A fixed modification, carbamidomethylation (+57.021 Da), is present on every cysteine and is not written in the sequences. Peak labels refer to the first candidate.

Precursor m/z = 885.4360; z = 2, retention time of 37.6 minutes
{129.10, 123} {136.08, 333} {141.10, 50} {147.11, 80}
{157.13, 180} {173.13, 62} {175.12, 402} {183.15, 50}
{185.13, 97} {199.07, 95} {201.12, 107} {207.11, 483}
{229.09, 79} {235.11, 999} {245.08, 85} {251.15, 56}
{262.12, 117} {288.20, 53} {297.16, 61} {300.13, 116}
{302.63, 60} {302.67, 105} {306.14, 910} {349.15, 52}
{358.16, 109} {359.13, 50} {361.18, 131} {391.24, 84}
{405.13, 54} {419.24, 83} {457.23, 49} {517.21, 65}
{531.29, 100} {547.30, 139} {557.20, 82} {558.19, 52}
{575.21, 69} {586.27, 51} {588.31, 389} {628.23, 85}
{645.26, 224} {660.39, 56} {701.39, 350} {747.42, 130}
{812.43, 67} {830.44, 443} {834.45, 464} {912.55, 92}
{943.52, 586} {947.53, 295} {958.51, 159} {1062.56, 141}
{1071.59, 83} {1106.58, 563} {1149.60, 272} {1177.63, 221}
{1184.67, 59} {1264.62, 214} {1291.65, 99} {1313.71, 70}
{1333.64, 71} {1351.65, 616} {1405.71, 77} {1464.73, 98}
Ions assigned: 175.12 [y1], 288.20 [y2], 547.30 [y4], 660.39 [y5], 747.42 [y6], 834.45 [y7], 947.53 [y8], 1062.56 [y9], 1149.60 [y10], 1264.62 [y11], 1464.73 [y13], 235.11 [b2], 306.14 [b3], 1333.64 [b13-H2O], 207.11 [a2], 157.13 [int. AI-CO], 173.13 [int. IS-CO], 185.13 [int. AI], 201.12 [int. IS], 405.13 [int. SDSD], 136.08 [imm(Y)]
Possible peptides:
1. AYAISDSDISSIQMLR | fairly high
PTMs: none; Precursor mass error: -5.1 ppm; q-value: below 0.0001; Species: Echinococcus multilocularis

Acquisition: The sample was taken from Echinococcus multilocularis. Sample details: material: metacestode vesicle tissue; method: nanoLC C18, Q Exactive, data-dependent label-free. Protein digestion was performed with trypsin. Spectra were acquired by HCD fragmentation.